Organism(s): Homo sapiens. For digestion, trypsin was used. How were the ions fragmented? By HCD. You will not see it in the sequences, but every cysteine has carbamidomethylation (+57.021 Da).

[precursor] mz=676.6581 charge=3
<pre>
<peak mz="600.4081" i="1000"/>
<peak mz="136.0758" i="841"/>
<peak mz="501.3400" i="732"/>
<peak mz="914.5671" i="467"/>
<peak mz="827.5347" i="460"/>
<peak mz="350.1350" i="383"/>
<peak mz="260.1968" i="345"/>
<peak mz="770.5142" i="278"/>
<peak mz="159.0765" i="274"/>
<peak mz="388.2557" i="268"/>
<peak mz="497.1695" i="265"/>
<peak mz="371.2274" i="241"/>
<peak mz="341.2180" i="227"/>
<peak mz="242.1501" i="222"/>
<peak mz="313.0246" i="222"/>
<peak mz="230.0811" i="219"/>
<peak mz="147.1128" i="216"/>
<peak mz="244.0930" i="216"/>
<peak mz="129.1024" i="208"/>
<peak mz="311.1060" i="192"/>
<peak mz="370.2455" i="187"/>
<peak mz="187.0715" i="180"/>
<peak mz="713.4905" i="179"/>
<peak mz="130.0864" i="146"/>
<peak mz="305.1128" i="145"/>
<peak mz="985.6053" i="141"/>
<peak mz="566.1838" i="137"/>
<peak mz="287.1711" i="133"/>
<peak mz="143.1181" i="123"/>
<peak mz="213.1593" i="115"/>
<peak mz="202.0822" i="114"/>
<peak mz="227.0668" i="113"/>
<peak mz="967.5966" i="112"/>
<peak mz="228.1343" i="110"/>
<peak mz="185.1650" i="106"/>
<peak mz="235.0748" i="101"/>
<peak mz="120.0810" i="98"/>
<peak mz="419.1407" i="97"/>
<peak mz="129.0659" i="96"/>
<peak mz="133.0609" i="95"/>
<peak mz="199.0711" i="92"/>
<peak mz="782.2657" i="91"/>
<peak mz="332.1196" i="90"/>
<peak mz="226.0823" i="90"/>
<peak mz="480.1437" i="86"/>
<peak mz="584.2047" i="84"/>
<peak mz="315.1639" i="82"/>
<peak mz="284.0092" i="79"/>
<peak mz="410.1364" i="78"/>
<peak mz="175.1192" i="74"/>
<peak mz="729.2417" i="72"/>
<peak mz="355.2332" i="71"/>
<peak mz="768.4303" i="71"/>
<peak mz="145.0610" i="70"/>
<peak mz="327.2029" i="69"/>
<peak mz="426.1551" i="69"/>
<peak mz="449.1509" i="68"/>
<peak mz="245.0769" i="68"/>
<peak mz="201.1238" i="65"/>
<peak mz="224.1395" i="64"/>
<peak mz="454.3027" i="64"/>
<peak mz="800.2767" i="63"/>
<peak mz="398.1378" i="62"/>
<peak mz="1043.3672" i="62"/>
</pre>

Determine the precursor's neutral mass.
First m/z − 1.00728, then × 3: 2026.952 Da.

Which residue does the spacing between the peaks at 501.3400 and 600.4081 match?
The gap amounts to 99.0681; the matching residue is valine (V) at residue mass 99.0684.

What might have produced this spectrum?
DAYM(ox)SSEDQASGGIVLQLK
Assignment confidence: 0.99

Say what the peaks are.
- 129.1024: y1-H2O
- 130.0864: y1-NH3
- 136.0758: imm Y
- 145.0610: internal-SG
- 147.1128: y1
- 159.0765: a2
- 185.1650: internal-IV-CO
- 187.0715: b2
- 202.0822: internal-SGG
- 213.1593: internal-IV
- 227.0668: internal-ED-H2O
- 228.1343: internal-GGI
- 235.0748: internal-M(ox)S
- 242.1501: internal-LQ
- 244.0930: internal-DQ
- 245.0769: internal-ED
- 260.1968: y2
- 311.1060: internal-YM(ox)
- 315.1639: internal-SGGI
- 327.2029: internal-GGIV
- 341.2180: internal-VLQ
- 350.1350: b3
- 355.2332: internal-LQL
- 370.2455: y3-H2O
- 371.2274: y3-NH3
- 388.2557: y3
- 398.1378: internal-YM(ox)S
- 419.1407: internal-SSED
- 454.3027: internal-IVLQ
- 497.1695: b4
- 501.3400: y4
- 584.2047: b5
- 600.4081: y5
- 713.4905: y6
- 770.5142: y7
- 782.2657: b7-H2O
- 800.2767: b7
- 827.5347: y8
- 914.5671: y9
- 967.5966: y10-H2O
- 985.6053: y10
- 1043.3672: b9

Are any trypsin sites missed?
Zero.

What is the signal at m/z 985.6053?
Identity of m/z 985.6053: y10 - the last 10 residues (ASGGIVLQLK), charge 1+.

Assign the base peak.
Ion: y5. m/z: 600.4081. Corresponds to the last 5 residues (VLQLK), charge 1+.